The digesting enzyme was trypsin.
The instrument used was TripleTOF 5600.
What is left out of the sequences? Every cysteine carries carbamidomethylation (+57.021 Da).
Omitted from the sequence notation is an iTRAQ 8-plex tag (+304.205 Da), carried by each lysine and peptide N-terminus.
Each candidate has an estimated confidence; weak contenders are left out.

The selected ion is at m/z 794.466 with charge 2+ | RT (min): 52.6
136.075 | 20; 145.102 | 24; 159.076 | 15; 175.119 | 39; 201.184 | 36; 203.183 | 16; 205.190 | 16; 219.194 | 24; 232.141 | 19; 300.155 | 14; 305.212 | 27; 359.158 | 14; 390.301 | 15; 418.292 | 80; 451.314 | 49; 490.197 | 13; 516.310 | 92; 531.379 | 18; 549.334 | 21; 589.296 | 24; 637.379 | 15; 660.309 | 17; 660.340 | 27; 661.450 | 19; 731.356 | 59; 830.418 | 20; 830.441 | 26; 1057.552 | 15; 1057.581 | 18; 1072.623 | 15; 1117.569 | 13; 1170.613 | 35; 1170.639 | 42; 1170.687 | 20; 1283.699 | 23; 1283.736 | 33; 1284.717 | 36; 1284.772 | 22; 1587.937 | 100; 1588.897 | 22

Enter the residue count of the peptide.
Length: 11 residues.

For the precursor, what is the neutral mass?
1586.917 Da [(m/z − 1.00728) × 2].

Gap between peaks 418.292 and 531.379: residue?
Subtraction gives 113.087, which matches the residue mass of leucine or isoleucine (L/I) (113.084).

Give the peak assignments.
175.119 y1, 516.310 y4, 1057.552 y9, 1170.639 y10, 418.292 b1, 531.379 b2, 1072.623 b7, 1284.772 b9, 390.301 a1, 300.155 LAD internal, 305.212 tag ion

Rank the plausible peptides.
LLNQLADLVER
Posterior probability: 99%
Runners-up: nothing close